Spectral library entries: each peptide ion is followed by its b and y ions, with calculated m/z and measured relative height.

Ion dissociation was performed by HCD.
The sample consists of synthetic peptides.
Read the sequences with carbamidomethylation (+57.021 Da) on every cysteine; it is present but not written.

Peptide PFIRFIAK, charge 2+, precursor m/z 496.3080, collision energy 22
```
147.113 , 67.0 <y1>
218.150 , 39.6 <y2>
245.128 , 24.0 <b2>
358.213 , 3.8 <b3>
387.737 , 11.1 <b6(2+)>
423.255 , 28.3 <b7(2+)>
447.782 , 12.3 <y7(2+)>
514.314 , 5.5 <b4>
634.404 , 8.5 <y5>
661.382 , 3.7 <b5>
747.488 , 37.6 <y6>
774.466 , 61.2 <b6>
845.503 , 100.0 <b7>
894.556 , 18.5 <y7>
```

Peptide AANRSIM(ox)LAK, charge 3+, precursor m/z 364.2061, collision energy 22
```
143.081 , 13.5 <b2>
147.113 , 5.4 <y1>
207.116 , 0.8 <b4(2+)>
218.150 , 4.2 <y2>
239.638 , 1.1 <y4(2+)>
250.632 , 1.2 <b5(2+)>
257.124 , 0.2 <b3>
296.180 , 0.5 <y5(2+)>
307.174 , 0.7 <b6(2+)>
331.234 , 5.3 <y3>
339.696 , 0.1 <y6(2+)>
380.692 , 2.5 <b7(2+)>
413.226 , 0.8 <b4>
417.747 , 3.7 <y7(2+)>
437.234 , 0.7 <b8(2+)>
472.753 , 0.2 <b9(2+)>
474.768 , 100.0 <y8(2+)>
500.258 , 4.3 <b5>
510.287 , 83.1 <y9(2+)>
591.353 , 0.7 <y5>
613.342 , 2.6 <b6>
678.385 , 1.0 <y6>
760.377 , 1.1 <b7>
873.461 , 1.6 <b8>
```

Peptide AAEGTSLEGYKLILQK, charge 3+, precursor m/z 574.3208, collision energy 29
```
143.081 , 51.2 <b2>
147.113 , 11.8 <y1>
272.124 , 6.8 <b3>
275.171 , 8.1 <y2>
329.146 , 2.8 <b4>
371.763 , 1.2 <y6(2+)>
388.255 , 11.5 <y3>
453.295 , 0.8 <y7(2+)>
481.805 , 8.5 <y8(2+)>
501.340 , 5.1 <y4>
546.327 , 14.2 <y9(2+)>
602.869 , 17.7 <y10(2+)>
614.424 , 5.5 <y5>
646.385 , 29.3 <y11(2+)>
696.909 , 19.2 <y12(2+)>
725.419 , 100.0 <y13(2+)>
742.519 , 4.3 <y6>
789.940 , 92.9 <y14(2+)>
825.459 , 17.6 <y15(2+)>
905.582 , 2.0 <y7>
962.603 , 12.9 <y8>
1091.646 , 8.9 <y9>
1204.730 , 2.2 <y10>
1291.762 , 1.7 <y11>
```

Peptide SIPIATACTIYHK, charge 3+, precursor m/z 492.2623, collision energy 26
```
147.113 , 9.9 <y1>
201.123 , 26.7 <b2>
284.172 , 7.6 <y2>
331.187 , 2.6 <y5(2+)>
411.202 , 6.2 <y6(2+)>
446.721 , 3.7 <y7(2+)>
447.235 , 17.6 <y3>
497.245 , 7.0 <y8(2+)>
532.763 , 42.8 <y9(2+)>
560.319 , 10.0 <y4>
589.305 , 13.9 <y10(2+)>
637.832 , 100.0 <y11(2+)>
661.367 , 12.3 <y5>
821.397 , 9.7 <y6>
892.435 , 12.1 <y7>
993.482 , 16.0 <y8>
1064.519 , 40.9 <y9>
1177.603 , 4.3 <y10>
```

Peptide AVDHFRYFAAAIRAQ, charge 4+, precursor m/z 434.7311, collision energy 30
```
147.076 , 6.7 <y1>
171.113 , 7.3 <b2>
218.114 , 7.4 <y2>
244.153 , 3.8 <y4(2+)>
279.672 , 4.7 <y5(2+)>
286.140 , 1.9 <b3>
346.171 , 1.5 <b8(3+)>
363.688 , 11.9 <b6(2+)>
374.215 , 61.6 <y3>
423.199 , 3.1 <b4>
445.219 , 22.7 <b7(2+)>
484.262 , 2.1 <y12(3+)>
487.299 , 78.2 <y4>
506.937 , 6.5 <b13(3+)>
518.754 , 70.1 <b8(2+)>
522.604 , 2.0 <y13(3+)>
554.272 , 100.0 <b9(2+)>
555.627 , 1.2 <y14(3+)>
558.336 , 63.4 <y5>
570.267 , 1.3 <b5>
589.791 , 45.3 <b10(2+)>
625.309 , 8.2 <b11(2+)>
629.373 , 12.7 <y6>
657.359 , 4.3 <y11(2+)>
700.410 , 1.3 <y7>
725.889 , 0.8 <y12(2+)>
726.368 , 3.3 <b6>
783.402 , 0.9 <y13(2+)>
889.432 , 4.8 <b7>
1036.500 , 4.8 <b8>
1107.537 , 4.0 <b9>
1178.574 , 2.6 <b10>
```

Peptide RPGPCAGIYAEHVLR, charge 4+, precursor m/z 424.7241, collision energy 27
```
175.119 , 6.8 <y1>
204.621 , 1.2 <b4(2+)>
254.161 , 100.0 <b2>
262.669 , 5.9 <y4(2+)>
284.637 , 9.4 <b5(2+)>
288.203 , 6.2 <y2>
296.496 , 0.5 <y7(3+)>
311.183 , 19.9 <b3>
320.155 , 5.4 <b6(2+)>
327.190 , 4.1 <y5(2+)>
348.666 , 5.5 <b7(2+)>
362.709 , 13.5 <y6(2+)>
387.271 , 10.0 <y3>
405.208 , 3.0 <b8(2+)>
408.235 , 1.7 <b4>
430.220 , 1.9 <y11(3+)>
437.208 , 0.6 <b12(3+)>
444.240 , 58.2 <y7(2+)>
462.571 , 12.0 <y12(3+)>
481.578 , 5.1 <y13(3+)>
500.782 , 8.1 <y8(2+)>
524.330 , 20.4 <y4>
529.293 , 31.8 <y9(2+)>
564.812 , 29.3 <y10(2+)>
568.266 , 13.9 <b5>
639.303 , 3.1 <b6>
644.827 , 9.3 <y11(2+)>
653.373 , 20.6 <y5>
696.325 , 11.8 <b7>
724.410 , 31.2 <y6>
770.390 , 0.6 <y14(2+)>
809.409 , 0.8 <b8>
887.473 , 33.2 <y7>
1000.557 , 1.2 <y8>
1057.579 , 4.5 <y9>
```

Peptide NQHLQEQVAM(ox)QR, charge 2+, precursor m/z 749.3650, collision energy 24
```
243.109 , 5.9 <b2>
380.168 , 25.1 <b3>
450.213 , 8.1 <y3>
493.252 , 20.1 <b4>
521.250 , 18.9 <y4>
620.318 , 4.8 <y5>
621.310 , 11.6 <b5>
628.314 , 100.0 <y10(2+)>
692.344 , 9.6 <y11(2+)>
748.377 , 4.7 <y6>
750.353 , 7.8 <b6>
877.420 , 11.3 <y7>
878.411 , 9.1 <b7>
977.480 , 9.8 <b8>
1005.478 , 31.3 <y8>
1048.517 , 7.6 <b9>
1118.562 , 22.1 <y9>
1255.621 , 12.5 <y10>
```

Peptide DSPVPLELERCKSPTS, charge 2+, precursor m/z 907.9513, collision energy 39
```
106.050 , 6.0 <y1>
203.066 , 15.1 <b2>
207.098 , 20.8 <y2>
300.119 , 52.2 <b3>
304.150 , 60.2 <y3>
391.182 , 14.1 <y4>
399.187 , 13.2 <b4>
539.271 , 19.5 <y9(2+)>
835.409 , 28.0 <y7>
964.452 , 14.2 <y8>
1077.536 , 58.9 <y9>
1206.578 , 34.6 <y10>
1319.662 , 18.6 <y11>
1416.715 , 100.0 <y12>
```

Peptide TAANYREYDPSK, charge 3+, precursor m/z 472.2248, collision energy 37
```
147.113 , 37.7 <y1>
173.092 , 32.3 <b2>
234.145 , 54.7 <y2>
244.129 , 7.0 <b3>
331.198 , 100.0 <y3>
446.225 , 2.2 <y4>
521.235 , 0.3 <b5>
529.251 , 0.5 <y8(2+)>
586.273 , 2.3 <y9(2+)>
609.288 , 1.3 <y5>
621.791 , 6.5 <y10(2+)>
657.310 , 2.8 <y11(2+)>
677.337 , 2.2 <b6>
738.330 , 1.2 <y6>
969.442 , 0.4 <b8>
1057.495 , 1.2 <y8>
1084.469 , 1.4 <b9>
1171.538 , 0.8 <y9>
```

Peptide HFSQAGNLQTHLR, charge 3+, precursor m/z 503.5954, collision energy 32
```
175.119 , 28.4 <y1>
213.135 , 8.8 <y3(2+)>
250.616 , 3.9 <b4(2+)>
263.658 , 8.6 <y4(2+)>
285.135 , 36.4 <b2>
286.135 , 13.6 <b5(2+)>
288.203 , 22.2 <y2>
314.646 , 4.9 <b6(2+)>
327.688 , 2.7 <y5(2+)>
371.667 , 6.2 <b7(2+)>
372.167 , 7.9 <b3>
384.230 , 8.9 <y6(2+)>
425.262 , 33.3 <y3>
428.209 , 14.3 <b8(2+)>
441.251 , 2.1 <y7(2+)>
469.762 , 3.3 <y8(2+)>
492.238 , 12.2 <b9(2+)>
500.225 , 31.5 <b4>
505.281 , 5.4 <y9(2+)>
526.310 , 100.0 <y4>
569.310 , 1.4 <y10(2+)>
571.262 , 24.1 <b5>
612.826 , 8.4 <y11(2+)>
628.284 , 30.8 <b6>
654.368 , 69.1 <y5>
686.360 , 7.7 <y12(2+)>
742.327 , 65.7 <b7>
767.452 , 21.1 <y6>
855.411 , 15.7 <b8>
881.495 , 8.2 <y7>
938.517 , 15.3 <y8>
983.469 , 3.4 <b9>
1009.554 , 12.4 <y9>
1084.517 , 2.1 <b10>
```

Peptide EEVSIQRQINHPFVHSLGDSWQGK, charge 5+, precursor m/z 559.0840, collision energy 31
```
147.113 , 39.7 <y1>
204.134 , 36.4 <y2>
259.092 , 13.2 <b2>
332.193 , 16.5 <y3>
518.272 , 10.4 <y4>
557.767 , 11.4 <y10(2+)>
559.962 , 16.3 <b14(3+)>
605.304 , 100.0 <y5>
607.302 , 6.3 <y11(2+)>
672.353 , 14.7 <b17(3+)>
720.331 , 28.6 <y6>
729.362 , 65.5 <y13(2+)>
745.379 , 19.6 <y19(3+)>
777.353 , 83.6 <y7>
890.437 , 27.8 <y8>
```

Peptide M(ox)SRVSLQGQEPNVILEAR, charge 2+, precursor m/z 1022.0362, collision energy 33
```
175.119 , 50.8 <y1>
246.156 , 100.0 <y2>
375.199 , 9.4 <y3>
391.176 , 5.3 <b3>
488.283 , 11.8 <y4>
601.367 , 12.9 <y5>
690.360 , 10.5 <b6>
700.435 , 5.9 <y6>
721.856 , 16.0 <b13(2+)>
778.398 , 5.7 <b14(2+)>
905.003 , 17.3 <y16(2+)>
911.531 , 86.6 <y8>
948.518 , 44.6 <y17(2+)>
1003.499 , 5.1 <b9>
1040.573 , 27.7 <y9>
1132.542 , 32.1 <b10>
1168.632 , 6.2 <y10>
1225.654 , 48.8 <y11>
1353.712 , 16.8 <y12>
1553.828 , 16.3 <y14>
1652.897 , 12.7 <y15>
1797.916 , 10.1 <b16>
```

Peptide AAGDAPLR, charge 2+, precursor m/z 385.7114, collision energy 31
```
143.081 , 38.8 <b2>
175.119 , 37.3 <y1>
200.103 , 2.7 <b3>
288.203 , 2.8 <y2>
315.130 , 3.6 <b4>
385.256 , 32.1 <y3>
456.293 , 77.4 <y4>
571.320 , 12.0 <y5>
628.341 , 100.0 <y6>
699.378 , 15.2 <y7>
```